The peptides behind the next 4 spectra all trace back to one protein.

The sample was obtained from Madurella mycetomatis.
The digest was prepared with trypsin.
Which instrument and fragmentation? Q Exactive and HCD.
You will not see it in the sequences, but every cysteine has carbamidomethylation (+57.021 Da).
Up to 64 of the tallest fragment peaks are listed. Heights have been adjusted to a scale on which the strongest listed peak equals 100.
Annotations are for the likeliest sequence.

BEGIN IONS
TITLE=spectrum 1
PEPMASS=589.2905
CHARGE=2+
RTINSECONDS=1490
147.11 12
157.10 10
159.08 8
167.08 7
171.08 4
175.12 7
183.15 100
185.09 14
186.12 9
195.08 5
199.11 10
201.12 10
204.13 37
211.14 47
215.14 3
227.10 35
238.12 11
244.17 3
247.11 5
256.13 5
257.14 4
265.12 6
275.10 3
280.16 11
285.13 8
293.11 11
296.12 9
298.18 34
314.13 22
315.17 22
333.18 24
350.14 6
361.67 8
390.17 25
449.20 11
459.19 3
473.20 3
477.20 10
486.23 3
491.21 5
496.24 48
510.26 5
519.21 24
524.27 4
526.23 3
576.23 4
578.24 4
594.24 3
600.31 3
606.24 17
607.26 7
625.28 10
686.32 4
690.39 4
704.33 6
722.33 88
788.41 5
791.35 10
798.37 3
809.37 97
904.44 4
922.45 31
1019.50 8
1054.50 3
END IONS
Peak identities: y1 147.11 | int(SP-CO) 157.10 | b2 159.08 | int(SP-H2O) 167.08 | int(PL-CO) 183.15 | int(SP) 185.09 | y2-H2O 186.12 | int(PE-CO) 199.11 | int(LS) 201.12 | y2 204.13 | int(PL) 211.14 | int(PE) 227.10 | b3-H2O 238.12 | b3 256.13 | int(EY-CO) 265.12 | int(EY-H2O) 275.10 | int(SPL-H2O) 280.16 | int(EY) 293.11 | int(SPE-H2O) 296.12 | int(SPL) 298.18 | int(SPE) 314.13 | y3-H2O 315.17 | y3 333.18 | int(YEG) 350.14 | y6^2+ 361.67 | int(PEY) 390.17 | int(SPEY) 477.20 | y4 496.24 | y9^2+ 510.26 | int(PEYE) 519.21 | int(PLSPE) 524.27 | int(PEYEG) 576.23 | y5 625.28 | y6-H2O 704.33 | y6 722.33 | y7-H2O 791.35 | y7 809.37 | y8-H2O 904.44 | y8 922.45 | y9 1019.50
Hits:
* ASPLSPEYEGK (prob. 0.99)

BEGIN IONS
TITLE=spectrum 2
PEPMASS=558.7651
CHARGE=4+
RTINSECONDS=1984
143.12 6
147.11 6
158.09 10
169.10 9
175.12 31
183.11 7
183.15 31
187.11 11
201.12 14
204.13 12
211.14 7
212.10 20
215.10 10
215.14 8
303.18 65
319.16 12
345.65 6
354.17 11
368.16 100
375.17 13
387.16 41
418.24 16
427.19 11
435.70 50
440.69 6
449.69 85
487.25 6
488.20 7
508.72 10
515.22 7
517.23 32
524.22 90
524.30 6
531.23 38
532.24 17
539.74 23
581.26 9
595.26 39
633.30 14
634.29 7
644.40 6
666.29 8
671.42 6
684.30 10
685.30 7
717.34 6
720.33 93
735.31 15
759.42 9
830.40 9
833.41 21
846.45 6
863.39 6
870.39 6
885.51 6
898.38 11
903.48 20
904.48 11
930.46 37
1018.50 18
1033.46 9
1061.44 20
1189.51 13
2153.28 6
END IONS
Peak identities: y1-NH3 158.09 | y1 175.12 | int(IS-H2O) 183.11 | int(IP-CO) 183.15 | int(IS) 201.12 | int(IP) 211.14 | int(PN) 212.10 | y3 303.18 | b6^2+ 368.16 | int(PNY) 375.17 | b3 387.16 | b7-H2O^2+ 440.69 | b7^2+ 449.69 | y5-NH3 515.22 | b4 524.22 | b8^2+ 531.23 | y5 532.24 | b9^2+ 595.26 | y6 633.30 | int(PNYYQ) 666.29 | y7 720.33 | b6 735.31 | y8 833.41 | a7 870.39 | b7 898.38 | y9 930.46 | b8 1061.44 | b9 1189.51
Hits:
* RDDHPNYYQIPISTNDGAR (prob. 0.99)

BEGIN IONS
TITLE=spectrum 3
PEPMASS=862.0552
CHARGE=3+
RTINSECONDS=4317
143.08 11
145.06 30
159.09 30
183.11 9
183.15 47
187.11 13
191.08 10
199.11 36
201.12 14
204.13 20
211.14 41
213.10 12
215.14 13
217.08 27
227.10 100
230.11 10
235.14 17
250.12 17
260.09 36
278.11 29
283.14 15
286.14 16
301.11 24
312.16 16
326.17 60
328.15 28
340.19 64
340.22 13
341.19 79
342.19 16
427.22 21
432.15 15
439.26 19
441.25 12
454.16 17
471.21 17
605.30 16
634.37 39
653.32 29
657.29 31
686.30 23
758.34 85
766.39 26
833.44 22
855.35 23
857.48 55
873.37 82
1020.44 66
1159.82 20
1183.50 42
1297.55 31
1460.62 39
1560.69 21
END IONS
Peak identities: b2 145.06 | y2-NH3 187.11 | y2 204.13 | b3 260.09 | int(DPL) 326.17 | int(TPE) 328.15 | y3 341.19 | int(PEIV) 439.26 | y7 657.29 | b7 686.30 | y8 758.34 | y9 873.37 | y10 1020.44 | y11 1183.50 | y12 1297.55 | y13 1460.62
Hits:
* SGDPLDTPEIVYNYFDTGSGDHGK (prob. 0.99)

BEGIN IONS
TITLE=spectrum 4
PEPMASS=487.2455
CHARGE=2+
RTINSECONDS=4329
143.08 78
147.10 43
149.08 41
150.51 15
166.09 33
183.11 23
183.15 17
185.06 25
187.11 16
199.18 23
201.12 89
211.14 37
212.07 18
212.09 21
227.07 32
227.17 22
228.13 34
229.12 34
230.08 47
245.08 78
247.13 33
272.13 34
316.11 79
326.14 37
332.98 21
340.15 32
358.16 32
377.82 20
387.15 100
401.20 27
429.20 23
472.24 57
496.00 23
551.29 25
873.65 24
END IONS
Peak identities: b2 143.08 | y2-H2O 229.12 | y2 247.13 | b3 272.13 | int(AED) 316.11 | int(EDI-H2O) 340.15 | int(EDI) 358.16 | b4 387.15
Hits:
* AAEDILNDL (prob. 0.98)

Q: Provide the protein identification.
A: Oxygen-dependent choline dehydrogenase (MMYC01_203429, A0A175W912).

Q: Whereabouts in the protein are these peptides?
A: RDDHPNYYQIPISTNDGAR (249-267), ASPLSPEYEGK (327-337), SGDPLDTPEIVYNYFDTGSGDHGK (524-547), AAEDILNDL (653-661).

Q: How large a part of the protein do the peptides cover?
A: Of the 661 residues in the protein, the peptides cover 63, or 10%.